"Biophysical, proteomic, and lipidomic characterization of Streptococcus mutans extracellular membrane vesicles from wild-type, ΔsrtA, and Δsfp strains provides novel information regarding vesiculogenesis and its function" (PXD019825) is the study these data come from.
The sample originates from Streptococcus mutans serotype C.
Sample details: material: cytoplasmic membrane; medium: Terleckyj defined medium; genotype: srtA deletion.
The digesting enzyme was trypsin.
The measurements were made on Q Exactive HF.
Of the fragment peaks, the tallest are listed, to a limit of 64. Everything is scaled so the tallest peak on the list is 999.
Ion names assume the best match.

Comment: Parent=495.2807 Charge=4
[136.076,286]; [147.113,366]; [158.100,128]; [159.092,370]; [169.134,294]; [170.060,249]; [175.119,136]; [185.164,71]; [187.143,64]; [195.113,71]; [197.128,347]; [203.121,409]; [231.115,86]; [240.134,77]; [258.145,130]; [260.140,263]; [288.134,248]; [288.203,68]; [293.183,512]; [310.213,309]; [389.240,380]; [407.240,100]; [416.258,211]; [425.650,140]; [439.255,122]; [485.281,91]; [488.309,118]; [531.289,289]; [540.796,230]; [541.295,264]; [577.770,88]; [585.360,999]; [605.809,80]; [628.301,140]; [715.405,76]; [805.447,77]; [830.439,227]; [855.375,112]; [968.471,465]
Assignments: 147.113 (y1); 389.240 (y3); 488.309 (y4); 585.360 (y5); 293.183 (y5^2); 540.796 (b9^2); 258.145 (y2-H2O); 310.213 (int. LPV); 439.255 (int. PVLE); 541.295 (b9^2 isotope)
Plausible peptides:
1) LKHLPSEFQEALPVLEK	0.90
Mods: none; Formula: C92H148N22O26; Theoretical neutral mass: 1977.0935 Da; Bond coverage: 5 of 16; Organism: Streptococcus mutans; Order not shown by the fragments: L1-Q9, E10-L12, L15-E16